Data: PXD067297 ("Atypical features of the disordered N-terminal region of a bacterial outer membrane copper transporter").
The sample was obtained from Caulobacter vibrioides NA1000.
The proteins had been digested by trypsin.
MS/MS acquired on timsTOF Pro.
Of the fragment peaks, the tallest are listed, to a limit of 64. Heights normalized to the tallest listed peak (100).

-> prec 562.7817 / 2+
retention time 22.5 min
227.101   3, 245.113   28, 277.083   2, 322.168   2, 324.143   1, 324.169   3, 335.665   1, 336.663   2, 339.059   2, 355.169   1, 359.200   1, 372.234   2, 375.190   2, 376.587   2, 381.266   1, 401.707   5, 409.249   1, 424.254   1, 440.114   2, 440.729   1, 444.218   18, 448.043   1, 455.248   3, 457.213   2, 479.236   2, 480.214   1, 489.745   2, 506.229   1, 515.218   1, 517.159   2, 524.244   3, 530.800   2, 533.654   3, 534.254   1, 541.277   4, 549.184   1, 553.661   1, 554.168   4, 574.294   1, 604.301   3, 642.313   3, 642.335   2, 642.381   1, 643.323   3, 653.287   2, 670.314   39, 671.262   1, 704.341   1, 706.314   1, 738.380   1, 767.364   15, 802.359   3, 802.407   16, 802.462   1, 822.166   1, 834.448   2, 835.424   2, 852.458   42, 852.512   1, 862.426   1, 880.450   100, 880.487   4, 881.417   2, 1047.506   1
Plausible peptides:
  ARTDPEPLPE 0.98
Modified residues: none | Calculated mass: 1123.5510 Da | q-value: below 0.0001 | Organism: Caulobacter vibrioides | Precursor neutral mass: 1123.549 Da | Cleavage: one end was not made by the enzyme | Order not fixed by the main ion series: A1-D4, P9-E10
Assignments:
227.101   3 (y2-H2O), 245.113   28 (y2), 277.083   2 (?), 322.168   2 (?), 324.143   1 (?), 324.169   3 (?), 335.665   1 (b6^2), 336.663   2 (?), 339.059   2 (?), 355.169   1 (?), 359.200   1 (?), 372.234   2 (?), 375.190   2 (?), 376.587   2 (?), 381.266   1 (?), 401.707   5 (?), 409.249   1 (?), 424.254   1 (?), 440.114   2 (?), 440.729   1 (b8^2), 444.218   18 (b4), 448.043   1 (?), 455.248   3 (y4), 457.213   2 (?), 479.236   2 (?), 480.214   1 (?), 489.745   2 (?), 506.229   1 (?), 515.218   1 (?), 517.159   2 (?), 524.244   3 (b5-NH3), 530.800   2 (?), 533.654   3 (?), 534.254   1 (?), 541.277   4 (b5), 549.184   1 (?), 553.661   1 (?), 554.168   4 (?), 574.294   1 (?), 604.301   3 (?), 642.313   3 (?), 642.335   2 (?), 642.381   1 (?), 643.323   3 (?), 653.287   2 (b6-NH3), 670.314   39 (b6), 671.262   1 (?), 704.341   1 (?), 706.314   1 (?), 738.380   1 (?), 767.364   15 (b7), 802.359   3 (?), 802.407   16 (?), 802.462   1 (?), 822.166   1 (?), 834.448   2 (?), 835.424   2 (?), 852.458   42 (a8), 852.512   1 (?), 862.426   1 (b8-H2O), 880.450   100 (b8), 880.487   4 (?), 881.417   2 (?), 1047.506   1 (?)